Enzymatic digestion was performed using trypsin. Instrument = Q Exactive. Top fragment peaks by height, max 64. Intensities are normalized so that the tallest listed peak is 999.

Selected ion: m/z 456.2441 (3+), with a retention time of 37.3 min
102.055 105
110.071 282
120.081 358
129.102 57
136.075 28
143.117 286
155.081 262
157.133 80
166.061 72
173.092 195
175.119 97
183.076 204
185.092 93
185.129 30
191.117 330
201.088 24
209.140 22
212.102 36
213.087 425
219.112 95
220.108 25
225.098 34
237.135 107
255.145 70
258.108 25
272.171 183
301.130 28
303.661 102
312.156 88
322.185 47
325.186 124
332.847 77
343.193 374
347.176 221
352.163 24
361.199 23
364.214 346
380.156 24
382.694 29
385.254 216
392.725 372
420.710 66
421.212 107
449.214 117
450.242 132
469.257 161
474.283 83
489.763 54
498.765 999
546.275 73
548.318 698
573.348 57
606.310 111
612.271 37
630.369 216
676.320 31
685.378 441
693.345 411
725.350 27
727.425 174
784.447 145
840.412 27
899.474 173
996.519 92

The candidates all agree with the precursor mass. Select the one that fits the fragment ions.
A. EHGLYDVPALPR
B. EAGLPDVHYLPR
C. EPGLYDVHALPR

Choice B (EAGLPDVHYLPR). Matched b and y ion counts: 4 for A, 14 for B and 3 for C.

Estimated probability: 99%
Interpreted peaks: 102.055 (a1); 110.071 (immonium H); 136.075 (immonium Y); 173.092 (a2); 175.119 (y1); 183.076 (b2-18); 185.092 (internal PD-28); 201.088 (b2); 209.140 (internal VH-28); 213.087 (internal PD); 237.135 (internal VH); 255.145 (y2-17); 258.108 (b3); 272.171 (y2); 301.130 (internal HY); 312.156 (internal PDV); 343.193 (y5(2+)); 352.163 (internal DVH); 385.254 (y3); 392.725 (y6(2+)); 449.214 (internal PDVH); 450.242 (y7(2+)); 489.763 (y8-18(2+)); 498.765 (y8(2+)); 548.318 (y4); 685.378 (y5); 784.447 (y6); 899.474 (y7); 996.519 (y8)
Another precursor seems to contribute: IAPGVIWR (2+), giving 185.129 (b2); 361.199 (y2); 474.283 (y3); 573.348 (y4); 630.369 (y5); 727.425 (y6)